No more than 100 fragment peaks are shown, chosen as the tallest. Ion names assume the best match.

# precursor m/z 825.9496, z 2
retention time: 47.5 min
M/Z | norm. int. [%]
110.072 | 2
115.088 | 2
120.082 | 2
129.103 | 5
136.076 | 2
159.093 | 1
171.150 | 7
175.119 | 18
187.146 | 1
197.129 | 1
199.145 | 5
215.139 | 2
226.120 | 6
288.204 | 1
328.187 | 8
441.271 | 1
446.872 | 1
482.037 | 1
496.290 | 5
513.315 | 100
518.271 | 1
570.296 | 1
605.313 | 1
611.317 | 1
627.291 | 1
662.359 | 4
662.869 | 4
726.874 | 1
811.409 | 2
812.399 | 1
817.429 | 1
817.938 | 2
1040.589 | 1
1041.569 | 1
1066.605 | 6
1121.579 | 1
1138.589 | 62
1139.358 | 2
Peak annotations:
513.32,y4
1138.59,b11
175.12,y1
328.19,b3
171.15,a2
226.12,int PQ
496.29,y4-17
199.15,b2
662.36,y12^2+
110.07,immonium H
288.20,y2
570.30,y10^2+
1121.58,y10-18
627.29,int PAAHLD(na)
441.27,b4
Interpretation: VVEIAPAAHLDPQLR plus a sodium ion in place of a proton (+21.982 Da), site not determined (highly likely)
Protein match: Pyruvate carboxylase, mitochondrial (PC, P11498)
Neutral mass: 1649.885 Da

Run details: Recorded for this sample: organism: Homo sapiens; hepatitis C virus; strain: Huh7.5; material: cell lysate streptavidin pull-down; extract: biotinylated proteins, streptavidin enrichment, in-gel trypsin digest. Enzyme: trypsin. Instrument: Q Exactive (fragmentation by HCD).